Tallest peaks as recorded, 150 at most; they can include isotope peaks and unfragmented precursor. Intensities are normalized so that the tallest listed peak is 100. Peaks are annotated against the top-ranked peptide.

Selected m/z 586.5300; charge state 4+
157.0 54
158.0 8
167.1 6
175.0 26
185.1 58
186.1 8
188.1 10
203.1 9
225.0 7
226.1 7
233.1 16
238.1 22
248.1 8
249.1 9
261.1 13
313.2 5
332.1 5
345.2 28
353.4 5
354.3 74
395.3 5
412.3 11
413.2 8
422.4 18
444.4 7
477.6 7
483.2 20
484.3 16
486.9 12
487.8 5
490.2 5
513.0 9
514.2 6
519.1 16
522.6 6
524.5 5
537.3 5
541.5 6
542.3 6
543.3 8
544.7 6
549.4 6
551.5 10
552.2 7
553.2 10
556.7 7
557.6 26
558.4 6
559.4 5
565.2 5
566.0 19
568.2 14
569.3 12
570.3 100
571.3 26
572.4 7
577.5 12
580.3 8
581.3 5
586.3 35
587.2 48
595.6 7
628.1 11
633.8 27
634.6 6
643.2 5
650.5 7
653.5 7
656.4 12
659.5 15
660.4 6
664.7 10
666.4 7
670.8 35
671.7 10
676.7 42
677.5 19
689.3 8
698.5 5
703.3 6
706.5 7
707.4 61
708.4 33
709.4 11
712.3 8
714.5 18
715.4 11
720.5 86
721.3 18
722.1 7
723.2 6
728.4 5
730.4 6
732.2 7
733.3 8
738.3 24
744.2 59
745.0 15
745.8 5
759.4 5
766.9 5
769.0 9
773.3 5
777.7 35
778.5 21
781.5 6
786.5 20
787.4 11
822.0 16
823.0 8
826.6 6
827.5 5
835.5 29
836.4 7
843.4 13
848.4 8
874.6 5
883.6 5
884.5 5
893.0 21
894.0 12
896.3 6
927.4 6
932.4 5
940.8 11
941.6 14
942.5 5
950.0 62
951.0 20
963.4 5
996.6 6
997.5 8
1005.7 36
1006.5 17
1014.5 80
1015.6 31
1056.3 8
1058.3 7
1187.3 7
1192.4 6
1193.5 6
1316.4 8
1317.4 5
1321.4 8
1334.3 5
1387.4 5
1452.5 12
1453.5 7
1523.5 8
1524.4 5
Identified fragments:
157.0  a(2)
185.1  y(1) or b(2)
313.2  y(2)
354.3  y(6)²⁺
412.3  y(3)
422.4  y(7)²⁺
483.2  y(4)
486.9  y(8)²⁺
519.1  y(13)³⁺
551.5  y(9)²⁺ or y(14)-H2O³⁺
553.2  y(5)-NH3
557.6  b(10)²⁺ or y(14)³⁺
570.3  y(5)
571.3  y(5)+i
633.8  y(16)³⁺
666.4  y(11)²⁺
676.7  y(17)³⁺
689.3  y(6)-H2O
707.4  y(6)
708.4  y(6)+i
720.5  y(18)³⁺ or b(19)³⁺
744.2  y(19)³⁺
769.0  y(13)-H2O²⁺
777.7  y(13)²⁺
835.5  y(14)²⁺
843.4  y(7)
893.0  y(15)²⁺
950.0  y(16)²⁺
1005.7  y(17)-H2O²⁺
1014.5  y(17)²⁺
Likeliest peptide: IAMENDDGR(+10)TEEEK(+8)HSAVQR(+10)
Certainty: 0.99
Theoretical neutral mass: 2342.0915 Da
Error: -0.3 ppm
Protein: Ataxin-2-like protein (ATXN2L, Q8WWM7)
Residues: 313-332
Protein's organism: Homo sapiens
Measured neutral mass: 2342.091 Da
Order not fixed by the main ion series: A2-M3, G8-R9, T10-E12, Q19-R20

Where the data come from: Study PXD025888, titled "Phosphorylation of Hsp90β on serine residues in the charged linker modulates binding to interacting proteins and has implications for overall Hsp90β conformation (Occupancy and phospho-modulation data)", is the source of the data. Species of origin: Homo sapiens. Data were collected on Orbitrap Fusion. Fragment m/z values are accurate only to about 0.5.